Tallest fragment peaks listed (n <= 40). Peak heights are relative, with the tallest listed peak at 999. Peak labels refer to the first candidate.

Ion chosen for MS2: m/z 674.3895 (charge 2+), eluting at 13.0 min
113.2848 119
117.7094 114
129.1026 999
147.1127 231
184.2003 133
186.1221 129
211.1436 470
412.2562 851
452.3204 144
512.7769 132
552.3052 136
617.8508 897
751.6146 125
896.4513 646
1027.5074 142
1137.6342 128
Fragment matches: 147.1127 (y1), 896.4513 (y8), 512.7769 (y9(2+)), 1137.6342 (y10), 617.8508 (y11(2+)), 211.1436 (b2), 452.3204 (b4), 129.1026 (y1-H2O)
Putative peptide: IPLKHQAGEQVK (90%)
Modifications: none
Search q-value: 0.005
Precursor neutral mass: 1346.764 Da
Residues the ladder does not order: H5-V11

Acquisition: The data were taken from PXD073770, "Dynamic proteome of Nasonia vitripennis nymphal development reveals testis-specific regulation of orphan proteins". organism=Nasonia vitripennis. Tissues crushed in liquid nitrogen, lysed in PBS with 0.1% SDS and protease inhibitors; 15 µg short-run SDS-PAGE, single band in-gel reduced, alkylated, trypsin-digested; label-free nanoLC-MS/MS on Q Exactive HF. enzyme=trypsin. Mass spectrometer: Q Exactive HF.